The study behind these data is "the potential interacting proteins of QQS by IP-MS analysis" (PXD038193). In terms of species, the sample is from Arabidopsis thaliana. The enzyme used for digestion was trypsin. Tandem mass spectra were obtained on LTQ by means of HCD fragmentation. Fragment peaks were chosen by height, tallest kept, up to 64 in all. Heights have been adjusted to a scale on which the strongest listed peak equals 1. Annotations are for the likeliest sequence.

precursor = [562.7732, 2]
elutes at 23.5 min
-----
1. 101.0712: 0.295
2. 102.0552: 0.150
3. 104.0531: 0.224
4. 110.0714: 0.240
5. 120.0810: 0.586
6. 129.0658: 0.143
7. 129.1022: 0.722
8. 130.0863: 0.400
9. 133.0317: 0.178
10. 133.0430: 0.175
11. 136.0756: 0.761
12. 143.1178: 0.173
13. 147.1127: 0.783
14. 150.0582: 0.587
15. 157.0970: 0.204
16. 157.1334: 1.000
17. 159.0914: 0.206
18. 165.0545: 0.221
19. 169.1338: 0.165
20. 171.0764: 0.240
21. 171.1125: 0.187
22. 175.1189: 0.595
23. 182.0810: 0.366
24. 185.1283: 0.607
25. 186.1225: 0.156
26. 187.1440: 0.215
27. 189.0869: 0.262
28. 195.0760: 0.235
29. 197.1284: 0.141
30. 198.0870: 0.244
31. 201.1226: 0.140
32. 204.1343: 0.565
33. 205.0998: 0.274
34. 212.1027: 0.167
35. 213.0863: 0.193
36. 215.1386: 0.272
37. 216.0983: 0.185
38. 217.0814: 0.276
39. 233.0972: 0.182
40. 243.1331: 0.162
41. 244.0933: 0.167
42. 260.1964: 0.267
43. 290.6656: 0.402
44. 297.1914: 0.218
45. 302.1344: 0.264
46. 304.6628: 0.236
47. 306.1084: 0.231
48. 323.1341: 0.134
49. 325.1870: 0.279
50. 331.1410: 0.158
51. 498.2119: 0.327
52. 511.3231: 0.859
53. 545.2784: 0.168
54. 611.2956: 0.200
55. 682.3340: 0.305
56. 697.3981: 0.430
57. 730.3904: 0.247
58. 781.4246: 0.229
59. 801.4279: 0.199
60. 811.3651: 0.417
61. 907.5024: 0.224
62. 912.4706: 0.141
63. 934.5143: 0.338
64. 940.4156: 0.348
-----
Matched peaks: y(1) 175.1189, y(3) 498.2119, y(4) 611.2956, y(5) 682.3340, y(7) 940.4156, b(2) 185.1283, a(2) 157.1334, imm(E) 102.0552, imm(C(cam)) 133.0430, imm(Y) 136.0756
Matches:
#1 ALEEAIC(cam)YR (prob. 99%)
PTMs: carbamidomethylation on C7; Chemical formula: C48H77N13O16S; Mass error: -1.2 ppm; Backbone bonds with an ion: 5 of 8; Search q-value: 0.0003; Protein match: DNA-directed RNA polymerase subunit beta'' (rpoC2, P56764); Organism: Arabidopsis thaliana; Observed mass: 1123.532 Da